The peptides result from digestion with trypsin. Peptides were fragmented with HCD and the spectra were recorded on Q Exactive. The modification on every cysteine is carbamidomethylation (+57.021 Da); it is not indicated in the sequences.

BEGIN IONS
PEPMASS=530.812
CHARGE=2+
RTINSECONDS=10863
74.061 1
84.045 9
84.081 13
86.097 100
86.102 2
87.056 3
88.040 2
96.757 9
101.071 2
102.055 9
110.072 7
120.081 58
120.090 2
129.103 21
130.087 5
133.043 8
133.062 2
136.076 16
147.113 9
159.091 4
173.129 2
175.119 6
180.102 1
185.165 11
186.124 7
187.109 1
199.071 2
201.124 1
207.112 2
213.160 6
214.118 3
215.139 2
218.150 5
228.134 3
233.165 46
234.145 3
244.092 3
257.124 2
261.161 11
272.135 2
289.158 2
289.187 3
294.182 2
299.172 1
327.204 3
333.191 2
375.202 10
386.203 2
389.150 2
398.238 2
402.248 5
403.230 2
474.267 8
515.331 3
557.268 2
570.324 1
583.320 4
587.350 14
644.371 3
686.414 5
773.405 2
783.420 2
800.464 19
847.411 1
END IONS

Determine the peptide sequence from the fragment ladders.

Given a precursor m/z of 530.812 and a charge of 2+, the neutral mass equals 1059.609 Da.

y ladder from the C-terminus, baseline water + proton = 19.018:
y1 147.113: +128.095 = K
y2 218.150: +71.037 = A
y3 289.187: +71.037 = A
y4 403.230: +114.043 = N
y? 686.414: +283.184 = a gap, not read here
y? 800.464: +114.050 = N
Mass difference, last y ion to MH+: 260.15 = a mass that would fit F + L/I

b ladder, starting at 1.007 for a proton, read from the N-terminus:
b2 261.161: +260.154 = a mass that would fit F + L/I
b3 375.202: +114.041 = N
b4 474.267: +99.065 = V
b5 587.350: +113.083 = L/I

Across the two ladders, b 587.350 to the complement of y 403.230: 71.04 = A

Together the steps give (260.154 Da)NVLANAAK, with each open stretch written as its mass. L stands for leucine or isoleucine, which have the same mass.

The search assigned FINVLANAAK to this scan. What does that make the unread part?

The gap of 260.154 is FI, calculated 260.152.
The whole peptide comes to 1059.608 Da, against 1059.609 measured.

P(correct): 99%
Annotated peaks: [(147.113, "y1"), (218.150, "y2"), (289.187, "y3"), (403.230, "y4"), (294.182, "y6 2+"), (686.414, "y7"), (800.464, "y8"), (261.161, "b2"), (375.202, "b3"), (474.267, "b4"), (587.350, "b5"), (129.103, "y1-H2O"), (130.087, "y1-NH3"), (201.124, "y2-NH3"), (386.203, "y4-NH3"), (570.324, "b5-NH3"), (233.165, "a2"), (185.165, "int. VL-CO"), (186.124, "int. NV-CO"), (213.160, "int. VL"), (214.118, "int. NV"), (228.134, "int. IN"), (257.124, "int. ANA"), (299.172, "int. LAN"), (327.204, "int. INV"), (398.238, "int. NVLA"), (84.081, "immonium K-NH3"), (86.097, "immonium L/I"), (87.056, "immonium N"), (120.081, "immonium F")]